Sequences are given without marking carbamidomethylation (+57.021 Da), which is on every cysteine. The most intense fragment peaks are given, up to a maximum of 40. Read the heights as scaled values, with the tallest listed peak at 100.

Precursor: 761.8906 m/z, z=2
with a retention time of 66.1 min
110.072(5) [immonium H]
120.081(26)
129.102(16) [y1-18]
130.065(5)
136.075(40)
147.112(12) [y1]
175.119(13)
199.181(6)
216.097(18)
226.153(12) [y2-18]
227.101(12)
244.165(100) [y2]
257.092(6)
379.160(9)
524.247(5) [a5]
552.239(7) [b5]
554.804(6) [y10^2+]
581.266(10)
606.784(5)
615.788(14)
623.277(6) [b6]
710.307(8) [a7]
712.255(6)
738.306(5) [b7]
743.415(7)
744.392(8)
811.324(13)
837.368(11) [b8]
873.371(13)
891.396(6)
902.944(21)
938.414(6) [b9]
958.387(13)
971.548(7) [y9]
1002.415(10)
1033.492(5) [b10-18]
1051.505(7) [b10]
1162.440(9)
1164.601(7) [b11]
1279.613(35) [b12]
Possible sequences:
#1 GLEDHADVTLIDPK (0.99)
Modifications: none | Elemental formula: C66H107N17O24 | Monoisotopic mass: 1521.7675 Da | Precursor mass error: -0.6 ppm | Explained intensity: 49% | Cleavages seen: 10 of 13 | Protein: FAD/NAD(P)-binding domain-containing protein (AXG93_3833s1250, A0A176VN79) | Residues: 23-36 | Taxon: Marchantia polymorpha | Neutral mass: 1521.767 Da | Order not shown by the fragments: G1-D4

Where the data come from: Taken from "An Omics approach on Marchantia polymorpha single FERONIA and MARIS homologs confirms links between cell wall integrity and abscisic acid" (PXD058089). The sample was taken from Marchantia polymorpha. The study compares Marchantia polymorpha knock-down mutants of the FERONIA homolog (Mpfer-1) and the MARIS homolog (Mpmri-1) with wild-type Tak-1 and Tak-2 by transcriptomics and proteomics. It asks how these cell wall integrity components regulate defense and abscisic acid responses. Proteins were digested with trypsin. The peptide ions were fragmented by HCD; the mass spectrometer was Q Exactive Plus.